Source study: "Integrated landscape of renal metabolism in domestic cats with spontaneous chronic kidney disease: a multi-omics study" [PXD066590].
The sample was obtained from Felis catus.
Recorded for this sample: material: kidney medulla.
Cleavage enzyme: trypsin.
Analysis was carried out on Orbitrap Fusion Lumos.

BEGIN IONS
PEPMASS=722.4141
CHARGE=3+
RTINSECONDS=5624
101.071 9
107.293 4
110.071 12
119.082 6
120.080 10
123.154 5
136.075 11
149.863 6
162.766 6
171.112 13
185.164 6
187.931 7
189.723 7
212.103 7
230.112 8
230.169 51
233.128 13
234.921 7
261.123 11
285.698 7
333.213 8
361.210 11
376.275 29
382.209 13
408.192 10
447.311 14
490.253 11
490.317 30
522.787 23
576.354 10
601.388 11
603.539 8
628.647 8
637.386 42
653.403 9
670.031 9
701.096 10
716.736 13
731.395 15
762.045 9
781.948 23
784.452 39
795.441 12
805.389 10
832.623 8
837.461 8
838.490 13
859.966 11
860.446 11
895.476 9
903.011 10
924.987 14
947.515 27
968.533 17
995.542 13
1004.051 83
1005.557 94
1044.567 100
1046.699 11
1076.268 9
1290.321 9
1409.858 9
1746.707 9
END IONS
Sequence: [+229.1629]-MELQEMQLK[+229.1629]EAK[+229.1629] (0.50); alternatively [+229.1629]-MEIQEMQLK[+229.1629]EAK[+229.1629] (0.50)
Precursor neutral mass: 2164.220 Da
Labelled peaks (top candidate): 101.071: immonium Q | 230.169: intact tag | 333.213: a1 | 361.210: b1 | 376.275: y1 | 447.311: y2 | 490.253: b2 | 576.354: y3 | 653.403: y7++ | 716.736: prec-NH3+++ | 731.395: b4 | 781.948: y9++ | 795.441: b9++ | 838.490: y10++ | 859.966: b10++ | 860.446: b5 | 895.476: b11++ | 903.011: y11++ | 1046.699: y5